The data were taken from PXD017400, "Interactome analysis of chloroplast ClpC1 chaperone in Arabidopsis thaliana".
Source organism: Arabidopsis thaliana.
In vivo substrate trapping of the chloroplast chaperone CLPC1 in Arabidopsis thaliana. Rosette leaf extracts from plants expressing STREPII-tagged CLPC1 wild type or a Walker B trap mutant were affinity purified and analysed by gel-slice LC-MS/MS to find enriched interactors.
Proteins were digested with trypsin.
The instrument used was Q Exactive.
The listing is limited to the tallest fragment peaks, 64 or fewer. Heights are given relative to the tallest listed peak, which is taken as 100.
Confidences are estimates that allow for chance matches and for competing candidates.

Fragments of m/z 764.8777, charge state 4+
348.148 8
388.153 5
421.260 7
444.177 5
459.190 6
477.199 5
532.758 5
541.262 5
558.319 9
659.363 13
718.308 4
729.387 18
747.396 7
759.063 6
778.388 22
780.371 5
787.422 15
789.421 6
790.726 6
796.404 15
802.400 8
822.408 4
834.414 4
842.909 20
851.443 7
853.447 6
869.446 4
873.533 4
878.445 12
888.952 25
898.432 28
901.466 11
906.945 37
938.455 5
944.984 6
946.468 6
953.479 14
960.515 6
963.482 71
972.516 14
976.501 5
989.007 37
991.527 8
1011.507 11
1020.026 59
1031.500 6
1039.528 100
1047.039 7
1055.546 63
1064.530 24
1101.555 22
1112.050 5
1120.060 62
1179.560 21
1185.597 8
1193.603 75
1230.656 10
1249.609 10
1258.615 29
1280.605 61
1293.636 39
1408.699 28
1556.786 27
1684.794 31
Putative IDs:
1. NLNEAEFEALLQEFKTDYNQTHFVR (near certain, 99%)
PTMs: none
Theoretical neutral mass: 3055.4676 Da
Precursor mass error: +4.6 ppm
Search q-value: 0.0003
From protein: Magnesium-protoporphyrin IX monomethyl ester [oxidative] cyclase, chloroplastic (CRD1, Q9M591)
Organism: Arabidopsis thaliana
Neutral mass: 3055.482 Da
Peak annotations:
421.260 → y_3+ +FVR
558.319 → y_4+ +H
659.363 → y_5+ +T
787.422 → y_6+ +Q
901.466 → y_7+ +N
1064.530 → y_8+ +Y
1179.560 → y_9+ +D
1280.605 → y_10+ +T
1408.699 → y_11+ +K
778.388 → y_12++ +F
1684.794 → y_13+ +E
842.909 → y_13++
906.945 → y_14++ +Q
963.482 → y_15++ +L
1020.026 → y_16++ +L
1055.546 → y_17++ +A
1120.060 → y_18++ +E
1193.603 → y_19++ +F
1293.636 → y_21++ +AE
888.952 → b_15++
898.432 → y_14-NH3++
1011.507 → y_16-NH3++
1047.039 → y_17-NH3++
1249.609 → y_20-NH3++
444.177 → int(NEAE)
477.199 → int(EAEF)